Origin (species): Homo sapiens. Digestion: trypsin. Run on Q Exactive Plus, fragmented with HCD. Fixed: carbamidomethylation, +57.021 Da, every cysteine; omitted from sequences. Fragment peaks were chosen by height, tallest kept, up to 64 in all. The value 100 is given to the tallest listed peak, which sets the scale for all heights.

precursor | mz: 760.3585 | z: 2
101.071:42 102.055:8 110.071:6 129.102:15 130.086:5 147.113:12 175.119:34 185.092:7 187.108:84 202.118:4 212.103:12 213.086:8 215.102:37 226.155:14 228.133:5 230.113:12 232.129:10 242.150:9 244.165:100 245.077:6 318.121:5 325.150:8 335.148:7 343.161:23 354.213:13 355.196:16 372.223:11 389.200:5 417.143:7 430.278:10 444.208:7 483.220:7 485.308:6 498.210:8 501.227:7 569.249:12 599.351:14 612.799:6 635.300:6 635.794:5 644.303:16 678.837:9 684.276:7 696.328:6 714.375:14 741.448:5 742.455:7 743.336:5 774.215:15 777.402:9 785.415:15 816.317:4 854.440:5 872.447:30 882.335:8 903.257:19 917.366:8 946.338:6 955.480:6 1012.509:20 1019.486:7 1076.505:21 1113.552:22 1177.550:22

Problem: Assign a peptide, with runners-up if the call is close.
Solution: DVQTGM(ox)SADNLQPK
Confidence: 99%

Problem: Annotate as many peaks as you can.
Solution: 101.07 (Q immonium), 129.10 (y1-H2O), 130.09 (y1-NH3), 147.11 (y1), 187.11 (a2), 202.12 (internal-QT-CO), 212.10 (internal-QT-H2O), 215.10 (b2), 226.16 (y2-H2O), 228.13 (internal-VQ), 230.11 (internal-QT), 242.15 (internal-LQ), 244.17 (y2), 325.15 (b3-H2O), 343.16 (b3), 354.21 (y3-H2O), 355.20 (y3-NH3), 372.22 (y3), 444.21 (b4), 483.22 (b5-H2O), 485.31 (y4), 501.23 (b5), 599.35 (y5), 644.30 (y12-H2O++), 714.38 (y6), 785.42 (y7), 854.44 (y8-H2O), 872.45 (y8), 955.48 (y9-CH4SO), 1012.51 (y10-CH4SO), 1019.49 (y9), 1076.51 (y10), 1113.55 (y11-CH4SO), 1177.55 (y11)

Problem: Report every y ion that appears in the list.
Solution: y1, y2, y3, y4, y5, y6, y7, y8, y9, y10 and y11.

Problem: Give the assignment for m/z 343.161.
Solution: Peak m/z 343.161 -> b3: the first 3 residues (DVQ), charge 1+.